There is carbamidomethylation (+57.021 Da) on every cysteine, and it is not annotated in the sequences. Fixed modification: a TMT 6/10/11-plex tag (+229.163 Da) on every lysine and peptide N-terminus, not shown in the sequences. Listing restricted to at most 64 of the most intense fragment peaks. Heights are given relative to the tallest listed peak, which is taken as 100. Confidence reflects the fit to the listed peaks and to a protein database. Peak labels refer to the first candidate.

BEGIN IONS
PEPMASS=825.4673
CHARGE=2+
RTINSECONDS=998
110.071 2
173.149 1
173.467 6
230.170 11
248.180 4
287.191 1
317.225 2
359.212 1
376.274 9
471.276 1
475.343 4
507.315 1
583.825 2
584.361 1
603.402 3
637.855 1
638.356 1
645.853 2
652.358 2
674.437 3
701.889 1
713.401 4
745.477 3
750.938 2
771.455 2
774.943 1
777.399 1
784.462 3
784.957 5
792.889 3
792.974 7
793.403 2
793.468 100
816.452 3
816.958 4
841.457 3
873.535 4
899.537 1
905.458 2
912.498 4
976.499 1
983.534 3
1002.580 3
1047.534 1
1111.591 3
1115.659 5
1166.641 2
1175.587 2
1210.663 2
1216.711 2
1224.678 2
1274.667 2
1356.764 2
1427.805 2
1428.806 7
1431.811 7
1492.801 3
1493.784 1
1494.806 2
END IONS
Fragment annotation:
- 376.274: y1 +K
- 475.343: y2 +V
- 603.402: y3 +Q
- 674.437: y4 +A
- 745.477: y5 +A
- 873.535: y6 +Q
- 1002.580: y7 +E
- 1115.659: y8 +L
- 1216.711: y9 +T
- 287.191: b1 +G
- 777.399: b5
- 905.458: b6 +Q
- 976.499: b7 +A
- 1047.534: b8 +A
- 1175.587: b9 +Q
- 1274.667: b10 +V
- 471.276: b3-CH4SO
- 584.361: b4-CH4SO
- 713.401: b5-CH4SO
- 841.457: b6-CH4SO
- 912.498: b7-CH4SO
- 983.534: b8-CH4SO
- 1111.591: b9-CH4SO
- 1210.663: b10-CH4SO
- 793.468: p-CH4SO^2
- 816.452: p-H2O^2
- 816.958: p-NH3^2
- 230.170: intact tag
Top hit: GM[+15.9949]TLEQAAQVK
P(correct): 0.99
Elemental formula: C65[13C]8H126N16[15N]2O22S
Calculated mass: 1648.9224 Da
Error: -1.4 ppm
Explained intensity: 71%
Cleavages seen: 10 of 10
Protein match: Iron-sulfur cluster assembly protein (CTHT_0047420, G0S9W5)
Residues: 118-128
Species: Chaetomium thermophilum

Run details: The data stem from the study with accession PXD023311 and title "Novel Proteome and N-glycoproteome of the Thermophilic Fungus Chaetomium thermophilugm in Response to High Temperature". The biological source of the sample is Thermochaetoides thermophila. Conditions of this sample: strain: CGMCC 3.17990; material: mycelium; medium: CCM medium; time: 3 days growth; temperature: 30, 50 and 55 °C mixed in one TMT set; fraction: 2. The enzyme used for digestion was trypsin. MS instrument: Q Exactive Plus | fragmentation: HCD.